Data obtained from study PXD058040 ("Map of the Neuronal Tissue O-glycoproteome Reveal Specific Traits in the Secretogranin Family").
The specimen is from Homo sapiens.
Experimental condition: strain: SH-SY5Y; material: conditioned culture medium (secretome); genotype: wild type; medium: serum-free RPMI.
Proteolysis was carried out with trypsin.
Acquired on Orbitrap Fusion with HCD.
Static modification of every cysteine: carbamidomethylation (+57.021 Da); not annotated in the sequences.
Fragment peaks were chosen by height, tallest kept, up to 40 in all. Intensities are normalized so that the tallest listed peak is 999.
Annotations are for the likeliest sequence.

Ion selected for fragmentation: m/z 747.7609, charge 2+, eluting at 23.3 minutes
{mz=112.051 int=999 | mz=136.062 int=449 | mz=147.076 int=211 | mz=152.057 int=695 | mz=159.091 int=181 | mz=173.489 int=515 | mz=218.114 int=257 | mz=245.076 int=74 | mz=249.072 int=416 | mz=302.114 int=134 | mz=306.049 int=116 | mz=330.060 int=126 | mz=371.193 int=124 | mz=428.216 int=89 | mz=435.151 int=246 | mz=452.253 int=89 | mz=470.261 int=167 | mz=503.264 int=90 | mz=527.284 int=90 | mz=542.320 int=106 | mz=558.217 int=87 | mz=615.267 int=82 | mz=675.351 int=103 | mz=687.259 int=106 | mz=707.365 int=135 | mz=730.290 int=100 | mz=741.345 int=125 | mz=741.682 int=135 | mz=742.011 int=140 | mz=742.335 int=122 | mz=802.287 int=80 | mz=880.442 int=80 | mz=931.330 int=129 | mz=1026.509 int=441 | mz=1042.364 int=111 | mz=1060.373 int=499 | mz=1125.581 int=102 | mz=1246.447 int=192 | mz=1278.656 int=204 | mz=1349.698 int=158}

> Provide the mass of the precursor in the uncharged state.
It comes to 1493.507 Da, via (m/z − 1.00728) × 2.

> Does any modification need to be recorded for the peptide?
Negative.

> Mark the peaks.
- Imm-W, 159.091
- y2, 249.072
- y3, 435.151
- b6, 558.217
- b7, 687.259
- b8, 802.287
- b9, 931.330
- b10-H2O, 1042.364
- b10, 1060.373
- b11, 1246.447

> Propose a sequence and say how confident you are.
1. EQGDGAEDEEWDD: high

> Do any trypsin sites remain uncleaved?
Count: 0.

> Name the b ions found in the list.
b6, b7, b8, b9, b10 and b11.

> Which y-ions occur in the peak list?
y2 and y3.

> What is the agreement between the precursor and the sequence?
A theoretical m/z of 747.7606 puts the error at +0.4 ppm.